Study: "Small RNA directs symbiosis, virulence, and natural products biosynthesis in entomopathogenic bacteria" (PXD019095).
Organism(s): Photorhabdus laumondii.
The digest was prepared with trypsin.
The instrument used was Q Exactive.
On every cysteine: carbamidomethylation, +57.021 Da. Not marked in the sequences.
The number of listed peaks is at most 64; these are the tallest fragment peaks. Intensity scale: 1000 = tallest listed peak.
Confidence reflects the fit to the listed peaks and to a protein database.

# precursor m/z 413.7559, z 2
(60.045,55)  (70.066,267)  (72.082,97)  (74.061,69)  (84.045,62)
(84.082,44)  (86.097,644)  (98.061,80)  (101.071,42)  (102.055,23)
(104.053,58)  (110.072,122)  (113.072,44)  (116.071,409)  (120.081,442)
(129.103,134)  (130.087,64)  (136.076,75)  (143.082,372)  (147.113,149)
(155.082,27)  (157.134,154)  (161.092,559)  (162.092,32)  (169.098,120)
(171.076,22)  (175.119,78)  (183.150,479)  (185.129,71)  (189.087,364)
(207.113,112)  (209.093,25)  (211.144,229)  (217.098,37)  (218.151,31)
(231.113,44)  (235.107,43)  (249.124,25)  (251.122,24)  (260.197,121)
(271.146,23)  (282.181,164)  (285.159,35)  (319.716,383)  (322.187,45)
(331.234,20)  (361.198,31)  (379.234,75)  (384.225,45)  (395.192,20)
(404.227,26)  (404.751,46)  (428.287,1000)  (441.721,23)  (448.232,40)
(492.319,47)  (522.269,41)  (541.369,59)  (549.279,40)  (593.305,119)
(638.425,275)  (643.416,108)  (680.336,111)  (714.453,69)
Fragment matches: a1 = 60.045; immonium P = 70.066; immonium T = 74.061; immonium K-NH3 = 84.082; immonium L/I = 86.097; y1-H2O = 129.103; y1-NH3 = 130.087; y1 = 147.113; internal AI-CO = 157.134; a2 = 161.092; a2 13C = 162.092; internal PA = 169.098; b2-H2O = 171.076; internal PI-CO = 183.150; internal AI = 185.129; b2 = 189.087; internal PI = 211.144; y2 = 260.197; internal IPA = 282.181; y6++ = 319.716; y3 = 331.234; internal PIPA = 379.234; precursor-H2O++ = 404.751; y4 = 428.287; internal PIPAI = 492.319; y5 = 541.369; y6 = 638.425
Best hit: STPIPAIK
Certainty: 99%
Mods: none
Formula: C38H67N9O11
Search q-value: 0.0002
Source protein: IS1634-like element ISPlu4 family transposase (GPY51_00370, A0A6L9JH42)
Protein positions: 2-9
Organism: Photorhabdus laumondii